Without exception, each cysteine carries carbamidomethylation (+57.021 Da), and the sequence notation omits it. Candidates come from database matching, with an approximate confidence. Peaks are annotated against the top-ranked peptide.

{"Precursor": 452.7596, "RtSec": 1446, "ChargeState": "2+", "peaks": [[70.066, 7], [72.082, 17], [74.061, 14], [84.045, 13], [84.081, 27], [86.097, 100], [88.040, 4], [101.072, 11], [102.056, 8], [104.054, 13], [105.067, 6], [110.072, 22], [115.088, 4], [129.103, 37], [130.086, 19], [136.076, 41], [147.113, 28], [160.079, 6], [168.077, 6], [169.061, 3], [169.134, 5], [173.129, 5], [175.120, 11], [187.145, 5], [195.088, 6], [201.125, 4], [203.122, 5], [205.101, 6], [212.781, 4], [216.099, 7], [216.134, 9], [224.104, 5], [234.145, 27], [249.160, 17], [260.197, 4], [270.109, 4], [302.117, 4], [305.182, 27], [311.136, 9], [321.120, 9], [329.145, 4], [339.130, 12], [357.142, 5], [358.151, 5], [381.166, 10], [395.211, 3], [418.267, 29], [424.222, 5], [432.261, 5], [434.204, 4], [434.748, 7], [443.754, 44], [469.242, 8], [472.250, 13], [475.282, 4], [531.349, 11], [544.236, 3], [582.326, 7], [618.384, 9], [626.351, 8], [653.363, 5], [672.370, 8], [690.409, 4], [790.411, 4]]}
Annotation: y1 147.11, y2 234.15, y3 305.18, y4 418.27, y5 531.35, y6 618.38, y1-H2O 129.10, y1-NH3 130.09, y2-H2O 216.13, y4-NH3 2+ 201.13, b2-H2O 168.08, b2-NH3 169.06, b3-NH3 270.11, b4-NH3 357.14, b5-H2O 469.24, b6-H2O 582.33, b7-H2O 653.36, a1 101.07, p-H2O 2+ 443.75, Imm-T 74.06, Imm-Q-NH3 84.05, Imm-K-NH3 84.08, Imm-L/I 86.10
First choice: QGTSLLASK, confident
Modifications: none | Chemical formula: C38H69N11O14 | Calculated monoisotopic mass: 903.5025 Da | Error: +2.3 ppm | Backbone bonds with an ion: 6 of 8 | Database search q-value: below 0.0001 | Protein match: Microtubule-associated protein (Map4, A0A0G2JFH2)

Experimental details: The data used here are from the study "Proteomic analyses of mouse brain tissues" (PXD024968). Derived from Mus musculus. The digestion used trypsin. Fragmentation: HCD; instrument: Q Exactive HF.